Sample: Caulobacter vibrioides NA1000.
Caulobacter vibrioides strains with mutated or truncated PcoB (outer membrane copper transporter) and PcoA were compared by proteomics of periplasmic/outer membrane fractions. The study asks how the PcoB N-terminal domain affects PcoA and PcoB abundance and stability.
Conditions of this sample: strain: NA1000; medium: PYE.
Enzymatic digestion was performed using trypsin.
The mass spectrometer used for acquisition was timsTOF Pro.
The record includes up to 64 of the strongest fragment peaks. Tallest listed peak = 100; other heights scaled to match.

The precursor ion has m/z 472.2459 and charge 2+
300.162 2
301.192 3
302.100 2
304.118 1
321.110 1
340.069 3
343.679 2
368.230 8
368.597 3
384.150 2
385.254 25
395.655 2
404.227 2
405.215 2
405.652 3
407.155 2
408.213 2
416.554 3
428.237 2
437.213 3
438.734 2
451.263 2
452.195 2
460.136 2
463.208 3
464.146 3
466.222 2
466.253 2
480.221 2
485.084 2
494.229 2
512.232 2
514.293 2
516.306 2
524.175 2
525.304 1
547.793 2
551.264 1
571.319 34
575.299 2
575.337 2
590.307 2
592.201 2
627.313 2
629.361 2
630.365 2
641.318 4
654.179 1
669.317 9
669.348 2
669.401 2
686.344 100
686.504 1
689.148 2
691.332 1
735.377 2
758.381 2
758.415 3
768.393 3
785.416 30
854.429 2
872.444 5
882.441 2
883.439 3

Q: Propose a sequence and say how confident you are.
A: ASVN(deam)GEPLR
Reliability: confident, 99%

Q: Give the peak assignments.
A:
686.344 → y6
571.319 → y5
785.416 → y7
385.254 → y3
669.317 → y6-NH3
368.230 → y3-NH3
872.444 → y8
768.393 → y7-NH3
854.429 → y8-H2O
514.293 → y4
302.100 → internal N(deam)GE
343.679 → y6++

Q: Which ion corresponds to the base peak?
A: The m/z 686.344 peak is y6, meaning the last 6 residues (NGEPLR), charge 1+.